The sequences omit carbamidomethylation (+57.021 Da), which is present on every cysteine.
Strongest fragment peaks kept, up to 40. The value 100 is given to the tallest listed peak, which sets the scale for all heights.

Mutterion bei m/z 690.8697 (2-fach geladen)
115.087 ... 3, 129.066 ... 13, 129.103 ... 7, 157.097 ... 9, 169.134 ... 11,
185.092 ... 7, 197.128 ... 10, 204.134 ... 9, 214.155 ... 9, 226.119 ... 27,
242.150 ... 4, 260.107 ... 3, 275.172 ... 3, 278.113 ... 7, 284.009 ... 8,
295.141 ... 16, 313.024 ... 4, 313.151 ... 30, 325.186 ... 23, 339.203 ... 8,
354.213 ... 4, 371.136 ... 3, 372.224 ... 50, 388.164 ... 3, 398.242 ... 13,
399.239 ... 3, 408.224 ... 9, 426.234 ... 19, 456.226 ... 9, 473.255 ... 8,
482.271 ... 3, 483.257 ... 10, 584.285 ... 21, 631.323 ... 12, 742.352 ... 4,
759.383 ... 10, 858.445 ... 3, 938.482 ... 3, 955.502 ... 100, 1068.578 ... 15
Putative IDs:
#1 SPQLPVQMQPAGK, probability 0.99
Calculated mass: 1379.7231 Da
Error: +1.2 ppm
From protein: G protein pathway suppressor 2 (GPS2, Q13227)
Protein positions: 288-300
Measured neutral mass: 1379.725 Da
What each peak is: 955.502 y9 | 372.224 y4 | 313.151 b3 | 226.119 int(PQ) | 325.186 int(PVQ) | 584.285 int(PVQMQ) | 426.234 b4 | 295.141 b3-H2O | 1068.578 y10 | 398.242 a4 | 129.066 int(AG) | 631.323 y6 | 169.134 int(PV-CO) | 483.257 y5-NH3 | 197.128 int(PV) | 759.383 y7 | 456.226 int(PVQM) | 214.155 int(QL-CO) | 408.224 b4-H2O | 157.097 a2 | 204.134 y2 | 339.203 int(PQL) | 129.103 y1-H2O | 185.092 b2 | 354.213 y4-H2O | 242.150 int(QL) | 742.352 y7-NH3 | 858.445 y8 | 260.107 int(QM) | 388.164 int(QMQ) | 938.482 y9-NH3 | 275.172 y3

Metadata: The analysed material came from Homo sapiens. Fragment ions were generated by HCD.